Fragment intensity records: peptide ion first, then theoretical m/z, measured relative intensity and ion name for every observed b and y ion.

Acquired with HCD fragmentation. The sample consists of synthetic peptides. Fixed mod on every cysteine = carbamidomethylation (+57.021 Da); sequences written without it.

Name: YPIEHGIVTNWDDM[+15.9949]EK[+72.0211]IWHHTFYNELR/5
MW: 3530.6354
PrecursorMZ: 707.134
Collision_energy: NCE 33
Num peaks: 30
175.119 55 y1
261.123 18 b2
288.203 73 y2
349.169 14 b6++
374.207 12 b3
405.711 11 b7++
417.246 11 y3
540.267 24 y8++
572.627 12 y12+++
608.797 37 y9++
640.309 12 b5
694.352 35 y5
697.330 41 b6
701.836 32 y10++
741.337 14 y16+++
758.378 49 y11++
770.857 15 b13++
810.414 56 b7
841.420 55 y6
858.436 49 y12++
909.483 27 b8
922.958 47 y13++
942.468 66 y7
1010.531 28 b9
1053.989 20 y15++
1079.527 100 y8
1111.502 35 y16++
1124.573 12 b10
1216.586 35 y9
1402.665 19 y10

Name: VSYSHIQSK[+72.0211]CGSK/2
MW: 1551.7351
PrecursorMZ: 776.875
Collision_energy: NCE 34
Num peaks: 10
147.113 43 y1
187.108 38 b2
234.145 44 y2
291.166 66 y3
437.203 12 b4
574.262 100 b5
687.346 87 b6
703.822 14 b12++
815.405 40 b7
902.437 15 b8

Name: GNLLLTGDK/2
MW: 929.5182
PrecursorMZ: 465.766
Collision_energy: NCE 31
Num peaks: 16
147.113 33 y1
172.072 100 b2
262.140 17 y2
267.150 6 y5++
285.156 43 b3
319.161 26 y3
323.692 1 y6++
380.234 4 y7++
398.240 3 b4
420.209 55 y4
437.256 2 y8++
511.324 2 b5
533.293 100 y5
646.377 72 y6
669.393 1 b7
759.461 32 y7

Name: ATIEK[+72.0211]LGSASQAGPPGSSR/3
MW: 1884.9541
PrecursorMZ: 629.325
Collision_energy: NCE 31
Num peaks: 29
173.092 22 b2
175.119 81 y1
252.132 5 y5++
286.176 2 b3
300.659 49 y6++
349.183 1 y3
406.204 21 y4
415.219 12 b4
436.740 1 b8++
472.258 19 b9++
503.257 52 y5
515.774 6 b10++
579.804 21 b11++
600.310 98 y6
615.335 37 b5
643.833 1 b13++
657.331 100 y7
728.369 71 y8
785.440 7 b7
856.427 14 y9
856.429 14 b18++
857.442 1 y17++
872.472 12 b8
943.459 4 y10
943.509 9 b9
1101.528 1 y12
1158.550 3 y13
1158.600 2 b11
1624.818 1 b17

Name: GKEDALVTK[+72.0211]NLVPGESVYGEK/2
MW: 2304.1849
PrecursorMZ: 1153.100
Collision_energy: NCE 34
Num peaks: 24
147.113 4 y1
186.124 6 b2
315.166 7 b3
333.177 7 y3
430.193 9 b4
496.240 28 y4
501.230 7 b5
595.309 5 y5
614.314 14 b6
682.341 9 y6
713.383 16 b7
811.383 2 y7
814.430 5 b8
868.405 3 y8
965.457 100 y9
1014.547 3 b9
1015.526 3 b19++
1064.526 10 y10
1128.589 4 b10
1177.610 5 y11
1241.674 5 b11
1291.653 4 y12
1340.742 6 b12
1592.817 4 y14

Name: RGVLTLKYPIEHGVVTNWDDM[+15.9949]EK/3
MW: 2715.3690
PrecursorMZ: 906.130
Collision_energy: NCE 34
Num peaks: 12
147.113 56 y1
157.103 22 b3++
276.155 59 y2
423.191 82 y3
538.218 100 y4
653.245 43 y5
839.324 50 y6
953.367 39 y7
1054.415 93 y8
1146.054 73 y19++
1153.483 96 y9
1221.118 9 b21++

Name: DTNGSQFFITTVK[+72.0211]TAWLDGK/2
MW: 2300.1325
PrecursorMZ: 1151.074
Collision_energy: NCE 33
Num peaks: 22
147.113 9 y1
204.134 53 y2
217.082 17 b2
319.161 80 y3
331.125 8 b3
388.146 33 b4
432.245 62 y4
475.178 17 b5
603.237 11 b6
618.325 98 y5
689.362 60 y6
750.305 25 b7
790.409 81 y7
897.374 12 b8
990.525 68 y8
1010.458 6 b9
1089.594 30 y9
1190.642 49 y10
1291.689 100 y11
1404.773 65 y12
1551.842 46 y13
1698.910 15 y14

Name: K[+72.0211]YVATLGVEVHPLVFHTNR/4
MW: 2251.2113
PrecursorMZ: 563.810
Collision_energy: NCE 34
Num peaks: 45
175.119 6 y1
264.138 4 y4++
289.162 2 y2
337.672 3 y5++
364.187 24 b2
374.205 2 y9+++
387.206 2 y6++
390.210 11 y3
403.226 1 b7++
407.228 1 y10+++
443.748 1 y7++
450.242 1 y11+++
456.250 1 b12+++
463.255 21 b3
483.265 3 y12+++
492.275 22 y8++
502.272 1 y13+++
527.268 14 y4
534.292 5 b4
539.967 1 y14+++
560.804 19 y9++
573.649 1 y15+++
610.338 4 y10++
635.340 9 b5
635.346 9 b11++
674.337 19 y5
674.860 10 y11++
724.394 6 y12++
740.414 1 b13++
748.424 1 b6
752.905 44 y13++
773.405 13 y6
805.445 4 b7
809.447 14 y14++
859.970 9 y15++
886.489 12 y7
895.489 10 y16++
904.514 1 b8
945.023 1 y17++
983.542 100 y8
1033.556 1 b9
1120.601 18 y9
1219.669 4 y10
1348.712 3 y11
1504.802 1 y13

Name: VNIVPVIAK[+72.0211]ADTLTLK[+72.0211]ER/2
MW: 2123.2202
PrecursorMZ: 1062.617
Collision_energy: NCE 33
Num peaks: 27
175.119 5 y1
214.119 82 b2
304.162 3 y2
327.203 63 b3
426.271 6 b4
504.278 5 y3
523.324 2 b5
617.362 4 y4
622.392 1 b6
659.864 1 y10++
695.383 1 y11++
718.409 7 y5
735.476 1 b7
751.925 1 y12++
831.493 4 y6
849.985 4 y14++
932.541 18 y7
1047.568 16 y8
1077.667 1 b10
1118.605 28 y9
1318.721 19 y10
1389.758 36 y11
1502.842 18 y12
1601.911 4 y13
1698.964 100 y14
1798.032 3 y15
1911.116 1 y16

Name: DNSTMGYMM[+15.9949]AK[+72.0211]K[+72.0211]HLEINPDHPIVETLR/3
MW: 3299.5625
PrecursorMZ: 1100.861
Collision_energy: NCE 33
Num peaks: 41
175.119 12 y1
230.077 33 b2
288.203 3 y2
317.109 10 b3
389.251 14 y3
414.253 4 y7++
418.157 7 b4
482.782 11 y8++
518.293 12 y4
540.296 2 y9++
549.197 1 b5
588.822 17 y10++
606.219 3 b6
617.362 12 y5
645.844 7 y11++
702.386 4 y12++
730.446 7 y6
766.907 4 y13++
769.282 2 b7
823.449 5 y14++
827.499 100 y7
891.979 17 y15++
900.323 1 b8
964.557 81 y8
992.037 15 y16++
1079.584 6 y9
1092.095 10 y17++
1127.613 17 y18++
1176.637 50 y10
1201.131 7 y19++
1266.651 8 y20++
1290.680 34 y11
1348.183 3 y21++
1376.693 13 y22++
1403.764 16 y12
1442.214 4 y23++
1492.738 2 y24++
1532.807 18 y13
1645.891 10 y14
1782.950 9 y15
1983.066 2 y16

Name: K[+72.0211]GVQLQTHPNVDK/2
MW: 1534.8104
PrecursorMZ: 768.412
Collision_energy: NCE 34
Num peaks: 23
147.113 11 y1
258.145 48 b2
262.140 18 y2
357.213 81 b3
361.208 10 y3
475.251 7 y4
485.272 16 b4
572.304 100 y5
590.309 3 y10++
598.356 5 b5
668.354 3 y12++
695.360 3 b12++
709.363 15 y6
810.410 20 y7
827.462 4 b7
938.469 20 y8
964.521 16 b8
1051.553 40 y9
1175.617 4 b10
1179.612 23 y10
1274.685 3 b11
1278.680 9 y11
1335.702 17 y12

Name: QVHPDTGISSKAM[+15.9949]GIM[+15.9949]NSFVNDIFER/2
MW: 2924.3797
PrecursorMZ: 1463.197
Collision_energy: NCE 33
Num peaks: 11
175.119 58 y1
228.134 71 b2
304.162 17 y2
451.230 28 y3
564.314 100 y4
679.341 25 y5
793.384 63 y6
892.452 40 y7
1039.521 47 y8
1126.553 37 y9
1240.596 73 y10

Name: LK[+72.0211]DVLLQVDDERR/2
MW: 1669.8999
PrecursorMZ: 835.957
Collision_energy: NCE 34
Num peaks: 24
175.119 77 y1
314.207 48 b2
331.220 31 y2
395.196 5 y6++
429.234 96 b3
459.225 6 y7++
460.263 44 y3
515.767 17 y8++
528.303 45 b4
572.309 15 y9++
575.290 36 y4
621.844 100 y10++
641.387 23 b5
679.357 20 y11++
690.317 6 y5
754.471 12 b6
779.415 15 y12++
789.385 6 y6
917.444 18 y7
1030.528 14 y8
1143.612 7 y9
1340.694 26 b11
1357.707 6 y11
1496.796 11 b12

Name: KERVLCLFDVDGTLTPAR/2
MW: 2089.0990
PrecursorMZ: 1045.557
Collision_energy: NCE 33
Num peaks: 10
175.119 59 y1
343.209 29 y3
444.257 35 y4
715.410 100 y7
830.437 57 y8
929.505 45 y9
1044.532 66 y10
1046.582 75 b8
1191.600 70 y11
1304.684 65 y12